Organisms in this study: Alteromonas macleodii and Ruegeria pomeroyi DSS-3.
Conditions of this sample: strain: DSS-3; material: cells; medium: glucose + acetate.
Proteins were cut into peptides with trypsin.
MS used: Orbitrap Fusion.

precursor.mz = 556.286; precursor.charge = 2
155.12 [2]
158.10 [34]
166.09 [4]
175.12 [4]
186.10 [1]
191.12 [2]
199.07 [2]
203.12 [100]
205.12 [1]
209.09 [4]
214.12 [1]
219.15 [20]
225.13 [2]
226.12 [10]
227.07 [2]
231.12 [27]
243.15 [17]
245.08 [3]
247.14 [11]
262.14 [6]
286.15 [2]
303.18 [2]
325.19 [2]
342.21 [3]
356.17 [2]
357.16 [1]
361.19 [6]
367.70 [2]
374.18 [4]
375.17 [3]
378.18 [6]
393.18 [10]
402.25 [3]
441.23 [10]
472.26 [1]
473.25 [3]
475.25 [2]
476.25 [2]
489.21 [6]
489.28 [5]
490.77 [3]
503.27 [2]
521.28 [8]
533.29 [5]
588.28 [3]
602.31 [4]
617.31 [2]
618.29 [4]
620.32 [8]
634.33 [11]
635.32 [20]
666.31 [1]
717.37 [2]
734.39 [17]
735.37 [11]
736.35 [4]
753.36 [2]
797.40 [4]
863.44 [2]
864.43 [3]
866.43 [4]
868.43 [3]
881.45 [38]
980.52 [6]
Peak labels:
262.14 → y2 +DK
393.18 → y3 +M
521.28 → y4 +K
635.32 → y5 +N
734.39 → y6 +V
367.70 → y6++
881.45 → y7 +F
441.23 → y7++
980.52 → y8 +V
490.77 → y8++
231.12 → b2 +MV
378.18 → b3 +F
375.17 → y3-H2O
503.27 → y4-H2O
617.31 → y5-H2O
618.29 → y5-NH3
863.44 → y7-H2O
864.43 → y7-NH3
203.12 → a2
214.12 → int VN
219.15 → int VF-CO
243.15 → int NK
247.14 → int VF
342.21 → int VNK
361.19 → int FVN
374.18 → int NKM
473.25 → int VNKM
489.21 → int NKMD
489.28 → int FVNK
Possible identities:
* MVFVNKMDK (confidence 0.99)
Molecular formula: C49H82N12O13S2
Cleavages seen: 7 of 8
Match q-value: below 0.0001
From protein: Elongation factor G (fusA, Q5LMR4)
Location: 142-150
Stretches of unproven order: D8-K9
Likely interfering peptide: EDAYTMVQR [z=2] - y1 175.12, b2 245.08, y2 303.18, y3 402.25, y4 533.29, y5 634.33, y6 797.40, y7 868.43